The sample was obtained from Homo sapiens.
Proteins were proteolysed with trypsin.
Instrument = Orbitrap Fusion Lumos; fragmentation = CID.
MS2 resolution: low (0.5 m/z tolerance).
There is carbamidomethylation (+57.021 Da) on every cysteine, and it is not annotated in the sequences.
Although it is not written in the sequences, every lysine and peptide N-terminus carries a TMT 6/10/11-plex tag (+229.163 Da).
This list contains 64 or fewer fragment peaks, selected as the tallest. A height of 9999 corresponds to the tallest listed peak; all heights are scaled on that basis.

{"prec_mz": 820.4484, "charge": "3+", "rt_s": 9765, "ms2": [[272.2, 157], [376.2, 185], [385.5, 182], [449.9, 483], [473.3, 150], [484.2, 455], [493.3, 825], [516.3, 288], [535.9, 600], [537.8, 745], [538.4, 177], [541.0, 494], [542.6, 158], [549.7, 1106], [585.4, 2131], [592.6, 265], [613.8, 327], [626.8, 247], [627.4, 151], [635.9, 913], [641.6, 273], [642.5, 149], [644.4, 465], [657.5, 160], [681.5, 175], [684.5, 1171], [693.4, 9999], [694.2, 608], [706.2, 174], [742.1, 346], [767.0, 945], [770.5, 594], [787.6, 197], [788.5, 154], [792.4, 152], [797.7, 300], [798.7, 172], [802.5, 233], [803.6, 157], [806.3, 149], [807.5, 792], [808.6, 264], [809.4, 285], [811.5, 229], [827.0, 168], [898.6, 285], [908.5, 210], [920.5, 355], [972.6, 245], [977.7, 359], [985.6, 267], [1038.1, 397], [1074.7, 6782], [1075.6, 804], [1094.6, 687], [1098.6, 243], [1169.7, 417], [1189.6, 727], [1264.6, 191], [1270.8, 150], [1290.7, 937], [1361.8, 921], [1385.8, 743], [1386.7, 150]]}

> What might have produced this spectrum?
1) RAEALQSIATDPGLYQMLPR - 0.99

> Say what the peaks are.
b11++ (693.4), y9 (1074.7), b9++ (585.4), b11-H2O++ (684.5), b8++ (549.7), y11 (1290.7), y12 (1361.8), b10++ (635.9), b7++ (493.3), y9 isotope (1075.6), y6 (807.5), y9++ (537.8), b11 (1385.8), y10 (1189.6), b18++ (1094.6), b6++ (449.9), y5 (644.4), b9 (1169.7), y8 (977.7), y7 (920.5), b12++ (742.1), y4 (516.3), b6 (898.6), b7 (985.6), y6 isotope (808.6), b16++ (972.6), b8 (1098.6), b15++ (908.5), y2 (272.2), b10 (1270.8), b11 isotope (1386.7)

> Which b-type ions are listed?
b6, b7, b8, b9, b10, b11, b12, b15, b16 and b18.

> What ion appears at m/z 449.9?
At m/z 449.9 the ion is b6++, which denotes the first 6 residues (RAEALQ), charge 2+.

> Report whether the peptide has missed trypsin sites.
The chain stayed uncut after R1, which makes 1.

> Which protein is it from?
Transcription initiation factor TFIID subunit 6 (TAF6, P49848), residues 239 to 258.